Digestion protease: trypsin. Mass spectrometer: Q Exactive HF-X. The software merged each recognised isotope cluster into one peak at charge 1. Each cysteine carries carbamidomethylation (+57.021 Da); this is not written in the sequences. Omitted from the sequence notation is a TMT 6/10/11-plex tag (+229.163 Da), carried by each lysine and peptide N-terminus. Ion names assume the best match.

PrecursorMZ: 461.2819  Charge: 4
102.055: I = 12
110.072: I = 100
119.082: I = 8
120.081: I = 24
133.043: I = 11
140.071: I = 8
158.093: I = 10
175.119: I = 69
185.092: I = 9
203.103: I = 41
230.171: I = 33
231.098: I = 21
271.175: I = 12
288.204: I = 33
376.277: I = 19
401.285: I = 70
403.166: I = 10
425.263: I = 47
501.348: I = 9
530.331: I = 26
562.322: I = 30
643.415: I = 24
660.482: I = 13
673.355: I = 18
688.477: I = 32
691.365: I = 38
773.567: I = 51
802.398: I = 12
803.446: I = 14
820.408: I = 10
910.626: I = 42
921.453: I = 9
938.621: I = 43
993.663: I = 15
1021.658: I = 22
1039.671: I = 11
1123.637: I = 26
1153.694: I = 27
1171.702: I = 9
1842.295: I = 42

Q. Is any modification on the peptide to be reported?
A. None.

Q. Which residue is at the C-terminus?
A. R (arginine).

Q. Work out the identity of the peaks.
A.
175.119 y1 +R
288.204 y2 +L
401.285 y3 +L
530.331 y4 +E
643.415 y5 +L
803.446 y6 +C
688.477 b2 +KT
938.621 b4 +LH
1039.671 b5 +T
158.093 y1-NH3
271.175 y2-NH3
1021.658 b5-H2O
660.482 a2
773.567 a3
910.626 a4
403.166 int. CLE
102.055 E immonium
110.072 H immonium
133.043 C(cam) immonium
230.171 intact tag

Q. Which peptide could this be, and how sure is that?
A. KTLHTCLELLR [0.99]

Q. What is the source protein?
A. Double-strand break repair protein MRE11 (MRE11, P49959), residues 70 to 80.

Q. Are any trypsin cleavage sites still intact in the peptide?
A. Cleavage was missed after K1, for a total of 1.

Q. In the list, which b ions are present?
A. b2, b4 and b5.